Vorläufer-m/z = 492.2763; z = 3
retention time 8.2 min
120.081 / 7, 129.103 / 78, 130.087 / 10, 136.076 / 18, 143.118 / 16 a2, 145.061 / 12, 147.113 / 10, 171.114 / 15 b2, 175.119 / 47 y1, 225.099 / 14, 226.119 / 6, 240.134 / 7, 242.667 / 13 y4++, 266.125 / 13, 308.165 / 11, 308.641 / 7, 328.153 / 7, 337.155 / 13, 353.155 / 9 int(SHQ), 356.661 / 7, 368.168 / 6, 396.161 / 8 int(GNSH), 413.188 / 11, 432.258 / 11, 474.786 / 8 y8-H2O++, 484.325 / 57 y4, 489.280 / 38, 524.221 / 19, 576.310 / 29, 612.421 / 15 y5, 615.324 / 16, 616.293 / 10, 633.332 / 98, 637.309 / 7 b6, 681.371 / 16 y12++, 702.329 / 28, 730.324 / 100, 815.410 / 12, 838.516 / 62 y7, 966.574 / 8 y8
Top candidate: LGNSHQPEKPLVR
Estimated probability: 0.99
Could also be: none close
Mass error: +1.3 ppm | Explained intensity: 32% | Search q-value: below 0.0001 | From protein: Double-strand break repair protein MRE11 (MRE11, P49959) | Location: 352-364 | Precursor neutral mass: 1473.807 Da

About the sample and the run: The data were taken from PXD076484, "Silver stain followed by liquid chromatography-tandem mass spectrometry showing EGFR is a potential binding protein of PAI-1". Species sampled: Homo sapiens. Sample details: strain: Panc-1; material: pancreatic ductal adenocarcinoma cells; treatment: pull-down with bait Flag-PAI-1; extract: anti-Flag immunoprecipitate. Enzyme used for proteolysis: trypsin. Instrument: Q Exactive Plus; fragmentation: HCD.